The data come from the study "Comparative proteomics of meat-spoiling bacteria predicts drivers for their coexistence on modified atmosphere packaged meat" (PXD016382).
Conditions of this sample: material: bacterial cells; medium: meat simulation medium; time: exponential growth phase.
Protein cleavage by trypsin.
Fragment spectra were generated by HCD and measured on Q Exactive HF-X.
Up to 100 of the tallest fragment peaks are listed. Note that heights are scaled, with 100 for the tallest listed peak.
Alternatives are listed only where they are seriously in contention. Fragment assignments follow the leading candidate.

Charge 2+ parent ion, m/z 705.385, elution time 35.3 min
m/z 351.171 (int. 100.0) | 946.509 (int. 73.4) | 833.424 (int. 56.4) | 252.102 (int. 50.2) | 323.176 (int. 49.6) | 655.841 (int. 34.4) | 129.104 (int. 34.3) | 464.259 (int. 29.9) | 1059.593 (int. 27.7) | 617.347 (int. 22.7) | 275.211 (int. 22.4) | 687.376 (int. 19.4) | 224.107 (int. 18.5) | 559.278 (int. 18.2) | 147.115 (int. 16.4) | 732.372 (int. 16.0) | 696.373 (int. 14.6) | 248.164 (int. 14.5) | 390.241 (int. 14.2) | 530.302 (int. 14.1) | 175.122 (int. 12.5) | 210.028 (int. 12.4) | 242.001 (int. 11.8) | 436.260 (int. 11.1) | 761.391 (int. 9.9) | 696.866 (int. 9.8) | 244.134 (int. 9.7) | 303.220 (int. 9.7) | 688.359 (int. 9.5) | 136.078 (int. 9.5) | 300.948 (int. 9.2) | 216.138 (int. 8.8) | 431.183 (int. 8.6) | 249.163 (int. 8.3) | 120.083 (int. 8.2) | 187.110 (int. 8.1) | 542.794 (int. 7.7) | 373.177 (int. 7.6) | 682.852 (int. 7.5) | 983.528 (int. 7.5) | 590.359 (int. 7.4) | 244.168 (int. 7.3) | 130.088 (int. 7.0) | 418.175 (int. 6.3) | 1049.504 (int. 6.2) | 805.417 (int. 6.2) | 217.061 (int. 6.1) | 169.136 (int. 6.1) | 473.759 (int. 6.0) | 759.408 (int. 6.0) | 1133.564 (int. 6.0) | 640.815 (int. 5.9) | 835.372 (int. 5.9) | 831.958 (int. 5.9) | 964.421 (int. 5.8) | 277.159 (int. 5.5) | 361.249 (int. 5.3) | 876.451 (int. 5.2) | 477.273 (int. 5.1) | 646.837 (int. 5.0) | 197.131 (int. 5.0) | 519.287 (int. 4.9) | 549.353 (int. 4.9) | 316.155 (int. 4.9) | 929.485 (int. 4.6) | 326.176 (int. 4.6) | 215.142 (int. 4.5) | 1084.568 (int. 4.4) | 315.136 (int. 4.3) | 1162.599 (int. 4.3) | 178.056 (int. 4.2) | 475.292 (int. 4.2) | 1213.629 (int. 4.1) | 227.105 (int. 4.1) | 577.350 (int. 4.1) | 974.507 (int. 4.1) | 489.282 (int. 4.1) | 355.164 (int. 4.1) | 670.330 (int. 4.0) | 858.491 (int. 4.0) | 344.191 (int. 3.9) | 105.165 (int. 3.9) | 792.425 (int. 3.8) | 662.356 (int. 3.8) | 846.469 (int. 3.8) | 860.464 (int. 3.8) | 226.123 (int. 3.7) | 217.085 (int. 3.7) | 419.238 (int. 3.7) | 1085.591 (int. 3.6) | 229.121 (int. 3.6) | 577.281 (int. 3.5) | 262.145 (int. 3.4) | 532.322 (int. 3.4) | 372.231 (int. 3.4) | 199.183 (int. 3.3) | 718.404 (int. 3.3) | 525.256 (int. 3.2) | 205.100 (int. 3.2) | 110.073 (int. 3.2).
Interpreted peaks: 655.841 -> y11²⁺ | 129.104 -> y1-H2O | 147.115 -> y1 | 696.373 -> parent-H2O²⁺ | 248.164 -> y2 | 696.866 -> parent-NH3²⁺ | 542.794 -> y9²⁺ | 983.528 -> y8 | 130.088 -> y1-NH3 | 1049.504 -> b9 | 169.136 -> a2 | 361.249 -> y3 | 646.837 -> y11-H2O²⁺ | 197.131 -> b2 | 326.176 -> b3 | 1084.568 -> y9 | 1162.599 -> b10 | 1213.629 -> y10 | 846.469 -> y7 | 718.404 -> y6 | 525.256 -> b9²⁺ | 110.073 -> Imm-H
Candidate sequences:
1. VPETHQIEDITK (0.90)
Chemical formula: C61H100N16O22; Calculated mass: 1408.7198 Da; Bonds covered: 9 of 11; Precursor neutral mass: 1408.755 Da